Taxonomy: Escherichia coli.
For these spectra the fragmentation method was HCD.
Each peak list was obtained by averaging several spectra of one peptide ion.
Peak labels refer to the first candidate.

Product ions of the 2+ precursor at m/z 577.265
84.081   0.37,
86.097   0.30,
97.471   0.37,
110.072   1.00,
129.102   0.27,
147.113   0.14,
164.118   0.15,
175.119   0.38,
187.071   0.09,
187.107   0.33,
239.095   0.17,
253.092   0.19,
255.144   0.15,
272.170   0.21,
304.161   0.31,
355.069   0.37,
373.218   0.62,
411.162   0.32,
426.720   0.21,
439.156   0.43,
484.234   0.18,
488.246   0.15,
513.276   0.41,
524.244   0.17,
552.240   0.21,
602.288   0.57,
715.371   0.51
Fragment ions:
ion	m/z
imm(H)	110.07
y3	373.22
y5	602.29
y6	715.37
b4	439.16
y1	175.12
a4	411.16
imm(L/I)	86.10
y2	272.17
y7^2	426.72
b5	552.24
internal-DH	253.09
y8^2	484.23
a5	524.24
y4	488.25
y2-NH3	255.14
b2	187.07
Call: GEDHINN[+0.9840]TPR (98%)
PTMs: deamidation on N7
Intensity explained: 66%
Backbone bonds with an ion: 8 of 9
Source protein: Glutamate--tRNA ligase (gltX, P04805)
Residues: 200-209
Order not fixed by the main ion series: G1-E2